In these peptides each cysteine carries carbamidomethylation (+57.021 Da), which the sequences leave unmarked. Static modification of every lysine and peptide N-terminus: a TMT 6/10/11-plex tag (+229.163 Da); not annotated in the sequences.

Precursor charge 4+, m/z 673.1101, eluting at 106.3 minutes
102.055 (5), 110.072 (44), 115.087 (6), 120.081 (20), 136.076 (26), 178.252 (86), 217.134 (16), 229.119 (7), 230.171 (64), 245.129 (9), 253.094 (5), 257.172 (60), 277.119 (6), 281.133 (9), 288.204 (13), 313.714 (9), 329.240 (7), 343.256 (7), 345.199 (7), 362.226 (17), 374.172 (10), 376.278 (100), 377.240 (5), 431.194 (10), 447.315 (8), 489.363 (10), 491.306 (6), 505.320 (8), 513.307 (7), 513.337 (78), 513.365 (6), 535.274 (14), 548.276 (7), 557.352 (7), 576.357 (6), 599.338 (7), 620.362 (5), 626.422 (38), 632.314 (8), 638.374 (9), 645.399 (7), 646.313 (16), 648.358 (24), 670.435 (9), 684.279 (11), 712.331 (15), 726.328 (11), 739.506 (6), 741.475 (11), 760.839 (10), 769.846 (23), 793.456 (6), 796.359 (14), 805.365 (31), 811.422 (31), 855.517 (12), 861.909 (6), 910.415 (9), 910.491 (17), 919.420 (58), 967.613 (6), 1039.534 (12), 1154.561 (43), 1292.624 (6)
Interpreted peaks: [(376.278, "y1 +K"), (513.337, "y2 +H"), (257.172, "y2^2"), (626.422, "y3 +I"), (313.714, "y3^2"), (739.506, "y4 +I"), (967.613, "y6 +DL"), (345.199, "b1 +D"), (535.274, "b2 +W[Trp->Kynurenin]"), (648.358, "b3 +L"), (811.422, "b4 +Y"), (910.491, "b5 +V"), (1039.534, "b6 +E"), (1154.561, "b7 +D"), (646.313, "b8^2 +H"), (726.328, "b9^2 +C"), (769.846, "b10^2 +S"), (805.365, "b11^2 +A"), (861.909, "b12^2 +I"), (919.420, "b13^2 +D"), (760.839, "b10-H2O^2"), (796.359, "b11-H2O^2"), (910.415, "b13-H2O^2"), (620.362, "a3"), (229.119, "int VE"), (253.094, "int DH"), (102.055, "imm. E"), (110.072, "imm. H"), (136.076, "imm. Y"), (230.171, "cleaved tag")]
Proposed peptide: DW[Trp->Kynurenin]LYVEDHCSAIDLIIHK (very likely)
Modifications: oxidation to kynurenine on W2
Theoretical neutral mass: 2688.3987 Da
Mass error: +4.7 ppm
Matched intensity: 67%
From protein: dTDP-glucose 4,6-dehydratase (Dhaf_4468, B8FVR9)
Species: Desulfitobacterium hafniense
Neutral mass: 2688.411 Da

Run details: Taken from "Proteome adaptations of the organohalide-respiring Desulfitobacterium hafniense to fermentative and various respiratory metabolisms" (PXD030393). The origin of the sample is Desulfitobacterium hafniense DCB-2. The sample: strain: DCB-2; material: cells; extract: OFF-Gel peptide fraction; fraction: 02. Digestion of the proteins employed trypsin. Precursors were fragmented using HCD; instrument: Orbitrap Fusion Lumos.